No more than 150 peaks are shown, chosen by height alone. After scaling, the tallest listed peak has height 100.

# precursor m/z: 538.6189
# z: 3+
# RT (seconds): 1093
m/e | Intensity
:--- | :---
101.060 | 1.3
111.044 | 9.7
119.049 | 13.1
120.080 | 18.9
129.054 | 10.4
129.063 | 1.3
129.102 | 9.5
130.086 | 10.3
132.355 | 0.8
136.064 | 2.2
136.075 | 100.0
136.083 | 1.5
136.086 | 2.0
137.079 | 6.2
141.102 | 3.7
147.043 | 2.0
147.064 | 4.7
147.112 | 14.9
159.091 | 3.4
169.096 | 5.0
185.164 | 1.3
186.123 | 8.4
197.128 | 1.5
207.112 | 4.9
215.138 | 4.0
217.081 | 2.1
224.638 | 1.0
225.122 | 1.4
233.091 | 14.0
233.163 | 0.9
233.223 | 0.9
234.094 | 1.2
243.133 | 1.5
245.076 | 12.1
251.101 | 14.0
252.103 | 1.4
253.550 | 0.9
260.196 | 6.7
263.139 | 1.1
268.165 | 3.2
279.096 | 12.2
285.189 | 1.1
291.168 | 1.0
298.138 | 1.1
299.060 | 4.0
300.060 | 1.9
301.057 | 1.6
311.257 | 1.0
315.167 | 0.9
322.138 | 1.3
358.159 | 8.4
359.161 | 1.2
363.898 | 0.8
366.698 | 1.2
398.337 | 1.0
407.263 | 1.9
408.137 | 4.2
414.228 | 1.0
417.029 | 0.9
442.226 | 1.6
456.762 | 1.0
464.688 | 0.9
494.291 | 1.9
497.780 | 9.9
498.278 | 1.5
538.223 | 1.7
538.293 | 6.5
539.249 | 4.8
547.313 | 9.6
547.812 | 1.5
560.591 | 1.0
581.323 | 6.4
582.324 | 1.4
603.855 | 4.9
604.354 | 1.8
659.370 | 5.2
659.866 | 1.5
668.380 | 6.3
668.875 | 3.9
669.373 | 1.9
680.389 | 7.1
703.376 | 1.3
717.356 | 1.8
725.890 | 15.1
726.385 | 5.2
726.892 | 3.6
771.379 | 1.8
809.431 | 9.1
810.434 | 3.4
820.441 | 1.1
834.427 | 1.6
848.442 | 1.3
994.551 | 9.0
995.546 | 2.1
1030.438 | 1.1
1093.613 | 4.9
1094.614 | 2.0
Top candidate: YDEIVK(+57.02)EVSSFIK 0.60 or YDEIVKE(+57.02)VSSFIK 0.30
The fragments leave the site open.
Precursor neutral mass: 1612.835 Da
Fragment ions (top candidate): 136.075 = imm Y, 120.080 = imm F, 725.890 = y12++, 147.112 = y1, 251.101 = a2, 279.096 = b2, 245.076 = int(DE), 130.086 = y1-NH3, 497.780 = y8++, 547.313 = y9++, 129.102 = y1-H2O, 809.431 = y7, 994.551 = y8, 358.159 = int(DEI), 680.389 = y6, 260.196 = y2, 581.323 = y5, 668.380 = y11++, 137.079 = imm Y iso1, 726.385 = y12++ iso1, 659.370 = y11-H2O++, 603.855 = y10++, 1093.613 = y9, 408.137 = b3, 215.138 = int(EI-CO), 726.892 = y12++ iso2, 810.434 = y7 iso1, 217.081 = int(DE-CO), 995.546 = y8 iso1, 1094.614 = y9 iso1, 494.291 = y4, 407.263 = y3, 604.354 = y10++ iso1, 547.812 = y9++ iso1, 659.866 = y11-H2O++ iso1, 243.133 = int(EI), 498.278 = y8++ iso1, 225.122 = int(EI-H2O), 252.103 = a2 iso1, 582.324 = y5 iso1, 322.138 = int(SSF), 359.161 = int(DEI) iso1, 285.189 = int(VK(+57.02)), 291.168 = y5++, 315.167 = int(K(+57.02)E)

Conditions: Species listed for the study: Dictyostelium discoideum and Salmonella enterica subsp. enterica serovar Typhimurium str. 14028S. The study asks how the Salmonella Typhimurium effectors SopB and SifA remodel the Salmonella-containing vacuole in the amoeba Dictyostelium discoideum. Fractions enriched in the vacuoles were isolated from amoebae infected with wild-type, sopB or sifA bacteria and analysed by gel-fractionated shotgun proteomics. Sample details: fraction: gel slice 7. Digestion was done with trypsin. The peptide ions were fragmented by HCD; the mass spectrometer was Q Exactive.